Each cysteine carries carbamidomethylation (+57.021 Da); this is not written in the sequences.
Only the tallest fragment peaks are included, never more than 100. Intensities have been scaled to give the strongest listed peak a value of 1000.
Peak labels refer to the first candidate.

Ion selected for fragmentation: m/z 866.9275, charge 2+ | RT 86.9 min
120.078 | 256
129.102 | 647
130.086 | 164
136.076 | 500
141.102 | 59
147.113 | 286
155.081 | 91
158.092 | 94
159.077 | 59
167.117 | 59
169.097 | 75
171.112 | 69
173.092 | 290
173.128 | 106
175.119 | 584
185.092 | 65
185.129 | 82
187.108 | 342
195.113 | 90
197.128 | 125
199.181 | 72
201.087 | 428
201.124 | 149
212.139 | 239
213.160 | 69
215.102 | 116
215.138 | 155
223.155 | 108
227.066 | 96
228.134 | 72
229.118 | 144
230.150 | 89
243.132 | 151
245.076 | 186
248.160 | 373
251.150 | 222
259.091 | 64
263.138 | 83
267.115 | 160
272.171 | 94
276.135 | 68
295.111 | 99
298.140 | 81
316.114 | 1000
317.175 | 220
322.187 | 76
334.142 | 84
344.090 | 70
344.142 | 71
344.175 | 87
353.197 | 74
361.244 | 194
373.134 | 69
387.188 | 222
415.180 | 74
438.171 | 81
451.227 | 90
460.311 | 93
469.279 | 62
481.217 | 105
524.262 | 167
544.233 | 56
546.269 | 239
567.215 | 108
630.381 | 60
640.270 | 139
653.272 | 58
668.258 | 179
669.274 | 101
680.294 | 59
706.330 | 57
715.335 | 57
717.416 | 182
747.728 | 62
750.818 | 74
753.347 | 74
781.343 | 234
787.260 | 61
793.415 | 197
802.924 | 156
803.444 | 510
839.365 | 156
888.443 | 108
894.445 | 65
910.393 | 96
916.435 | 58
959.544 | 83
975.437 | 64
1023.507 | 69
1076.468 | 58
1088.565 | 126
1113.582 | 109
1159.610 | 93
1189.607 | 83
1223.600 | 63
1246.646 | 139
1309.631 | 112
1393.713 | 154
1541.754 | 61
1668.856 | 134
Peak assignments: 147.11 [y1]; 248.16 [y2]; 361.24 [y3]; 460.31 [y4]; 276.14 [b2]; 839.37 [b7]; 129.10 [y1-H2O]; 130.09 [y1-NH3]; 230.15 [y2-H2O]; 630.38 [y6-CH4SO]; 717.42 [y7-CH4SO]; 959.54 [y9-CH4SO]; 1159.61 [y11-CH4SO]; 1246.65 [y12-CH4SO]; 1393.71 [y13-CH4SO]; 212.14 [b2-CH4SO]; 888.44 [b8-CH4SO]; 120.08 [imm. F]
Potential peptides:
1) KM[Oxidation]FSAEEISSM[Oxidation]VLTK 90%
Modifications: oxidation on M2 and oxidation on M11
Matched intensity: 23%
Bonds covered: 6 of 14
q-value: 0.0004
Measured neutral mass: 1731.840 Da
Order taken from the database: K1-M2, F3-E7, I8-M11
Likely also present: AEDVELTEDNAHLYN (2+, m/z 866.89): 201.09 [b2]; 316.11 [b3]; 415.18 [b4]; 546.27 [y4]; 1076.47 [y9]

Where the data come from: Biological source: Schistosoma mansoni. enzyme=trypsin.